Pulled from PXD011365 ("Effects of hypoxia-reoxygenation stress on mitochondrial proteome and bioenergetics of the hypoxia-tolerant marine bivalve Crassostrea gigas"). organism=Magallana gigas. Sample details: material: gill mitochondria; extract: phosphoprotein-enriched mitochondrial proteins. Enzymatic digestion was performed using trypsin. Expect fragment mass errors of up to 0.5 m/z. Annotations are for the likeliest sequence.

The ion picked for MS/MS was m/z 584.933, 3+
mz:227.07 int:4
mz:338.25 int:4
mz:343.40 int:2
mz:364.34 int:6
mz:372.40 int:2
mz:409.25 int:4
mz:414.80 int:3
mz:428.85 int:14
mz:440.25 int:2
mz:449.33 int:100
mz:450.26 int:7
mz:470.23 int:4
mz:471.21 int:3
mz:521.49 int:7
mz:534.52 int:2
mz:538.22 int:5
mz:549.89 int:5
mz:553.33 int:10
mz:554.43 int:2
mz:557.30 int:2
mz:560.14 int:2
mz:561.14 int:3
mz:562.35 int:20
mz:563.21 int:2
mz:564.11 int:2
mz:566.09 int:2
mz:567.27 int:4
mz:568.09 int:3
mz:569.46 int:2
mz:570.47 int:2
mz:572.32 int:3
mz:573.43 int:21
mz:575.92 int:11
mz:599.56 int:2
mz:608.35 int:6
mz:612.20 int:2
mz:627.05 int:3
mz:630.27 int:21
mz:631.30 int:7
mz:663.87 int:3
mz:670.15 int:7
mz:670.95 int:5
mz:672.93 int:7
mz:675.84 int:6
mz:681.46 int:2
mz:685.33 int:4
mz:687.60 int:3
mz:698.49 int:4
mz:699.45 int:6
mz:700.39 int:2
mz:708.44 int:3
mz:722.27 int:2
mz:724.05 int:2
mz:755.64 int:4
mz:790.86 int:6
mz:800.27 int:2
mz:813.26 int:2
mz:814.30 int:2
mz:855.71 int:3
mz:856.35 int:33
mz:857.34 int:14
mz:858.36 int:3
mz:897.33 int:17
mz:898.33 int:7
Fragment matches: 338.25 -> y2 +YR, 409.25 -> y3 +A, 538.22 -> y4 +E, 685.33 -> y5 +F, 800.27 -> y6 +D, 897.33 -> y7 +P, 449.33 -> y7^2+, 562.35 -> y9^2+ +PE, 630.27 -> b5, 856.35 -> b7 +PE, 428.85 -> b7^2+, 553.33 -> y9-18^2+, 631.30 -> b5 13C, 857.34 -> b7 13C, 898.33 -> y7 13C
Possible identities: {"YHTDIPEPDFEAYR": "99%"}
Mods: none; Formula: C80H109N19O26; Observed mass: 1751.777 Da; Termini: one end was not made by the enzyme; Residues the ladder does not order: Y1-I5, P6-E7, Y13-R14